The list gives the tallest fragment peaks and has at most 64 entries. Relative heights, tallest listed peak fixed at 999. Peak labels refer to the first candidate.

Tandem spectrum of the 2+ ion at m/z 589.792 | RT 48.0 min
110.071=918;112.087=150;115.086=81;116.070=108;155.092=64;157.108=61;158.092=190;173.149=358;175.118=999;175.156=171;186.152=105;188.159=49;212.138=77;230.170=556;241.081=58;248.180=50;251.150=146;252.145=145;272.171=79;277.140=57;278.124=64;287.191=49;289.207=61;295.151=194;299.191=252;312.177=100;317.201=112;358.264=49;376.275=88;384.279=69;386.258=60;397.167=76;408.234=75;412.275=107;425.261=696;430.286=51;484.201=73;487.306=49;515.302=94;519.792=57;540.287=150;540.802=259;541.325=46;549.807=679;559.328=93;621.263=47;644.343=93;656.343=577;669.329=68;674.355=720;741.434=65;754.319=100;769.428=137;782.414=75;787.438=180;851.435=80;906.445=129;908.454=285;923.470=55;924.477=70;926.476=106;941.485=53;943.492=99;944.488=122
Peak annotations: y1 (175.118), y2 (312.177), y3 (425.261), y4 (540.287), y5 (669.329), y6 (782.414), b1 (397.167), b4 (754.319), y1-H2O (157.108), y1-NH3 (158.092), y2-NH3 (295.151), y3-NH3 (408.234), b2-H3PO4 (412.275), b4-H3PO4 (656.343), b5-H3PO4 (769.428), prec-H3PO4++ (540.802), LH internal (251.150), imm(H) (110.071), imm(R-NH3) (112.087), tag ion (230.170)
First choice: (+229.16)-S(+79.97)IEDLHR (prob. 0.90); else (+229.16)-S(+79.97)LEDIHR (prob. 0.10)
Mass alone cannot separate the I and L versions.
PTMs: a TMT 6/10/11-plex tag on the N-terminus and phosphorylation on S1 | Chemical formula: C44[13C]4H81N13[15N]O18P | Neutral mass: 1177.569 Da

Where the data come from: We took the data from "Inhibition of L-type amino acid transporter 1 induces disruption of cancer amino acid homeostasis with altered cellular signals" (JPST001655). The sample under study is from Homo sapiens. Conditions of this sample: material: biliary tract cancer cells; strain: KKU-100; time: 15 min; extract: Fe(III)-IMAC phosphopeptide enrichment. The protease used was trypsin. Acquired on Q Exactive.